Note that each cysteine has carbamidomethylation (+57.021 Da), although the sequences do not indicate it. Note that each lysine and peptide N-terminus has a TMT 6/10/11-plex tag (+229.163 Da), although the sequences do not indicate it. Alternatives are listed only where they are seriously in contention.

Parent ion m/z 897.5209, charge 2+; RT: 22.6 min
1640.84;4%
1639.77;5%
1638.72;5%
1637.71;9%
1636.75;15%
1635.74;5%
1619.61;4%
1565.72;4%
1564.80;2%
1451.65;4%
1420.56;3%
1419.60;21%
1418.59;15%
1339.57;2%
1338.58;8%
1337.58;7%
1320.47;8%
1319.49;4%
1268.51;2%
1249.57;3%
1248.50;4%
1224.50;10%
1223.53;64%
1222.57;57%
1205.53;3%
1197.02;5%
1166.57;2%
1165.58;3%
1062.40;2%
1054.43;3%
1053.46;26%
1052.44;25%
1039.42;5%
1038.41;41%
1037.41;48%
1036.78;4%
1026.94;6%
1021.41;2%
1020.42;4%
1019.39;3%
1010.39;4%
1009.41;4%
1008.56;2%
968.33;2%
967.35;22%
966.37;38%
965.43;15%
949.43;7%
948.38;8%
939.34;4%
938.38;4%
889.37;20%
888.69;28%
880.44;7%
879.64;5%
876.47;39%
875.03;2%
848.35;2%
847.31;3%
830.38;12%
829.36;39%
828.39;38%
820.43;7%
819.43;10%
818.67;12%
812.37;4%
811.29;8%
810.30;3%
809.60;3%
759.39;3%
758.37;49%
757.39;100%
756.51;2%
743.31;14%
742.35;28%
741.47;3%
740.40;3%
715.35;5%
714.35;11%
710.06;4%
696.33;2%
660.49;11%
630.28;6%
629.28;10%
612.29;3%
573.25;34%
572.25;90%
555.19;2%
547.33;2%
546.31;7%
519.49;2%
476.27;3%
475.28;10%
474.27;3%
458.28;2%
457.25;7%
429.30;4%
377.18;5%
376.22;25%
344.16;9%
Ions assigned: 344.16 (b1), 376.22 (y1), 377.18 (y1 13C), 429.30 (a2), 475.28 (y2), 476.27 (y2 13C), 546.31 (y3), 547.33 (y3 13C), 555.19 (b3-NH3), 572.25 (b3), 573.25 (b3 13C), 612.29 (b4-NH3), 629.28 (b4), 714.35 (a5), 740.40 (y5-NH3), 742.35 (b5), 743.31 (b5 13C), 757.39 (y5), 758.37 (y5 13C), 811.29 (b6-H2O), 828.39 (y6), 829.36 (b6), 830.38 (b6 13C), 888.69 (precursor-H2O++), 889.37 (precursor-NH3++), 938.38 (a7), 965.43 (y7), 966.37 (b7), 967.35 (b7 13C), 1009.41 (a8), 1019.39 (b8-H2O), 1020.42 (b8-NH3), 1021.41 (b8-NH3 13C), 1037.41 (b8), 1052.44 (y8), 1165.58 (y9), 1166.57 (y9 13C), 1205.53 (y10-NH3), 1222.57 (y10), 1248.50 (b10), 1249.57 (b10 13C), 1319.49 (b11), 1337.58 (y11), 1418.59 (b12)
Matches:
#1 NLDGISHAPNAVK | 99%
Calculated mass: 1793.0201 Da | Precursor mass error: +4.0 ppm | Source protein: Gamma-glutamyl hydrolase (GGH, Q92820) | Residues: 254-266 | Taxon: Homo sapiens | Neutral mass: 1793.027 Da | Residues the ladder does not order: P9-N10

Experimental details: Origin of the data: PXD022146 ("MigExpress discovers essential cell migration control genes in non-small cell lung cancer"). The sample under study is from Homo sapiens. Sample details: material: cultured cells (cell lysate); medium: RPMI with 10% FBS. Digestion protease: trypsin. Fragmentation: CID; instrument: Orbitrap Fusion Lumos. Fragments were measured at unit resolution, so match them within 0.5 m/z.